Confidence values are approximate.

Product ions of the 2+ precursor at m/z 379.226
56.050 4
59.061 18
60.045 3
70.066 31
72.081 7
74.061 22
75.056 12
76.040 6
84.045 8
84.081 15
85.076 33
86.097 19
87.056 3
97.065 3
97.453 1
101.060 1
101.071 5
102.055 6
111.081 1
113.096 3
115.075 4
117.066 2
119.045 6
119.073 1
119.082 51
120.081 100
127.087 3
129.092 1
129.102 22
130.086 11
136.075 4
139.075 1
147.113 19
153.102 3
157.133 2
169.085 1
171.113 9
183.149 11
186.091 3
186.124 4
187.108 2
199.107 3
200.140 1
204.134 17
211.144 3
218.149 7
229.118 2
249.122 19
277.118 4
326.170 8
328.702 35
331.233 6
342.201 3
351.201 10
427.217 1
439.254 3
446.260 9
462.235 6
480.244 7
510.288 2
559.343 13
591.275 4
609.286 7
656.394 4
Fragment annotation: y1+ 147.113 | y2+ 218.149 | y3+ 331.233 | y4+ 446.260 | y5+ 559.343 | y6+ 656.394 | y6++ 328.702 | b2+ 199.107 | b4+ 427.217 | y1-H2O+ 129.102 | y1-NH3+ 130.086 | y2-H2O+ 200.140 | a1+ 74.061 | a2+ 171.113 | internal PID 326.170 | internal IDL 342.201 | internal PIDL 439.254 | internal PIDLA 510.288 | immonium P 70.066 | immonium K-NH3 84.081 | immonium L/I 86.097
Candidate sequences:
1) TPIDLAK (99%)
Monoisotopic mass: 756.4382 Da | Share of listed intensity explained: 38% | Backbone bonds with an ion: 6 of 6 | Protein: Uncharacterized protein (CHLRE_17g702200v5, A0A2K3CP02) | Order not fixed by the main ion series: none

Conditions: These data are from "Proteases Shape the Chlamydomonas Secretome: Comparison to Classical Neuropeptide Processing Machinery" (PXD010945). The sample was taken from Chlamydomonas reinhardtii. Recorded for this sample: material: soluble secretome of mating gametes; extract: SDS-PAGE gel slice, tryptic digest. Digestion protease: trypsin. MS used: Orbitrap Fusion.